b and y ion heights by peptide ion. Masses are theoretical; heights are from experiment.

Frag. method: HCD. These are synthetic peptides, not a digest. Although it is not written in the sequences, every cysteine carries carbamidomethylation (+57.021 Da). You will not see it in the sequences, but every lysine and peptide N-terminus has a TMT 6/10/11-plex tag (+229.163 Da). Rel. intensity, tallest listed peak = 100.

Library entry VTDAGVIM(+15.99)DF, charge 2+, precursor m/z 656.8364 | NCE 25
166.086 11 y1
281.113 16 y2
428.149 45 y3
541.233 21 y4
545.313 7 b3
616.350 10 b4
673.372 22 b5
772.440 100 b6
885.524 67 b7
1032.560 13 b8

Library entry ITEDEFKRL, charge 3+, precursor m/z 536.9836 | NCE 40
132.102 14 y1
288.203 14 y2
343.254 50 b1
396.768 28 y4^2+
444.302 19 b2
461.290 100 y5^2+
518.803 28 y6^2+
573.345 28 b3
583.324 6 y7^2+
633.848 36 y8^2+
661.374 25 b7^2+
688.371 97 b4
817.414 28 b5
921.572 3 y5

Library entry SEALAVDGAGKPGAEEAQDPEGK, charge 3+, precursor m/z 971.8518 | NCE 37
317.202 8 b1
376.276 9 y1
433.297 23 y2
446.245 17 b2
517.282 23 b3
562.340 3 y3
630.366 24 b4
659.393 100 y4
701.403 24 b5
728.859 1 y12^2+
729.422 19 b11^2+
774.419 7 y5
800.472 10 b6
806.459 3 b13^2+
841.978 2 b14^2+
902.478 2 y6
906.499 3 b15^2+
907.488 3 y13^2+
915.498 23 b7
935.999 1 y14^2+
971.020 4 b16^2+
971.518 6 y15^2+
972.520 62 b8
973.515 7 y7
1000.028 6 y16^2+
1006.539 2 b17^2+
1043.557 4 b9
1057.542 3 y17^2+
1070.568 2 b18^2+
1100.578 3 b10
1102.558 3 y8
1107.076 1 y18^2+
1128.081 11 b19^2+
1142.595 2 y19^2+
1231.600 2 y9
1359.659 1 y11
1456.712 10 y12

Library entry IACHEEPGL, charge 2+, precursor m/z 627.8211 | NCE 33
189.123 13 y2
286.176 100 y3
343.254 5 b1
356.194 30 b4^2+
414.291 8 b2
415.219 3 y4
420.715 65 b5^2+
485.237 81 b6^2+
533.763 14 b7^2+
562.274 11 b8^2+
574.322 22 b3
711.381 17 b4
840.424 23 b5
969.466 48 b6

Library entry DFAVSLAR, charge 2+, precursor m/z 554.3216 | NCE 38
175.119 100 y1
246.156 7 y2
345.197 43 b1
359.240 4 y3
446.272 10 y4
492.266 18 b2
563.303 53 b3
616.378 13 y6
662.371 37 b4
749.403 49 b5
763.446 40 y7
862.487 12 b6
933.524 10 b7

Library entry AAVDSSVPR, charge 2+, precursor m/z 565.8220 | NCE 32
175.119 9 y1
272.172 15 y2
301.207 14 b1
371.240 3 y3
372.244 12 b2
458.272 2 y4
471.313 9 b3
545.304 100 y5
586.340 86 b4
660.331 7 y6
673.372 6 b5
759.400 8 y7
760.404 30 b6
830.437 16 y8
859.472 25 b7
956.525 4 b8

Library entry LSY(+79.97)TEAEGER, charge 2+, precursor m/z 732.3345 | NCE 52
175.119 100 y1
304.162 5 y2
343.254 44 b1
361.183 42 y3
430.286 48 b2
490.226 7 y4
561.263 18 y5
673.316 12 b3
690.305 3 y6
774.364 11 b4
791.353 3 y7
903.406 9 b5

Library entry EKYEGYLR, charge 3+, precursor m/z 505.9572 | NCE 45
175.119 100 y1
288.203 8 y2
358.739 13 b2^2+
359.213 20 b1
440.271 15 b3^2+
451.266 4 y3
504.792 42 b4^2+
508.288 46 y4
533.303 47 b5^2+
579.329 6 y7^2+
614.834 5 b6^2+
637.330 9 y5
800.394 13 y6
1065.598 3 b5

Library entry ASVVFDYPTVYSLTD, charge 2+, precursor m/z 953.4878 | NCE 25
235.092 18 y2
348.177 5 y3
435.209 4 y4
487.308 6 b3
586.376 14 b4
598.272 13 y5
733.445 12 b5
848.472 38 b6
895.441 12 y8
1011.535 100 b7
1058.504 3 y9
1209.635 17 b9
1308.704 27 b10
1471.767 10 b11

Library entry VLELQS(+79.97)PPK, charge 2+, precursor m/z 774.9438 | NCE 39
329.239 72 b1
376.276 100 y1
442.323 39 b2
473.328 46 y2
570.381 98 y3
571.365 89 b3
684.449 29 b4
812.508 16 b5

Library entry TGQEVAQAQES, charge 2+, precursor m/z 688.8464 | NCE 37
106.050 8 y1
235.092 4 y2
331.218 5 b1
363.151 3 y3
388.239 4 b2
434.188 1 y4
516.298 18 b3
645.341 100 b4
744.409 72 b5
815.446 59 b6
943.505 43 b7
1014.542 17 b8
1142.600 4 b9